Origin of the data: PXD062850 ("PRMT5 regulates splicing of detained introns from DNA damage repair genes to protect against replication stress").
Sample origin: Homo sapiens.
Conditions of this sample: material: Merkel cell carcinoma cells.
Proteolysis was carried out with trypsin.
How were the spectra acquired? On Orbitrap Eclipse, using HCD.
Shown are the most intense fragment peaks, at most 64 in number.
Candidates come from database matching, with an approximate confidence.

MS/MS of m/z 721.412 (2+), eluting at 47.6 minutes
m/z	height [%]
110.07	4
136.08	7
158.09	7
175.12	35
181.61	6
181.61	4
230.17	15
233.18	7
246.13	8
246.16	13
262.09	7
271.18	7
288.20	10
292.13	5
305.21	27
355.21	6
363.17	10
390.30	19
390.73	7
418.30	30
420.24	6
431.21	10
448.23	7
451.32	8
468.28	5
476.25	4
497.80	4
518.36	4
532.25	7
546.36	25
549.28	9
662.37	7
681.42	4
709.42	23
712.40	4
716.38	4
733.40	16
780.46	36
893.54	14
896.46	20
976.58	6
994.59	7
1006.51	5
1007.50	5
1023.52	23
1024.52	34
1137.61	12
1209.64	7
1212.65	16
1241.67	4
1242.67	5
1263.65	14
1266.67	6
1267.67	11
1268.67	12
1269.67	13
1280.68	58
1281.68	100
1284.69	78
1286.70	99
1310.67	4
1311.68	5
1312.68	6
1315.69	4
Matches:
#1 (tmtpro)-LQYALTC(cam)LR (99%)
Monoisotopic mass: 1440.8084 Da
Bonds covered: 8 of 8
Protein: Kinase suppressor of Ras 1 (KSR1, Q8IVT5)
Protein's organism: Homo sapiens
Neutral mass: 1440.809 Da
What each peak is:
780.46  b4
175.12  y1
1024.52  y8
418.30  b1
305.21  whole tag
546.36  b2
709.42  b3
896.46  y7
390.30  a1
733.40  y6
893.54  b5
288.20  y2
431.21  y3-NH3
363.17  internal QYA
549.28  y4
136.08  imm Y
662.37  y5
271.18  y2-NH3
448.23  y3
158.09  y1-NH3
994.59  b6
532.25  y4-NH3
976.58  b6-H2O
1007.50  y8-NH3
1006.51  y8-H2O
681.42  a3
712.40  parent-H2O^2
476.25  internal QYAL
716.38  y6-NH3
518.36  a2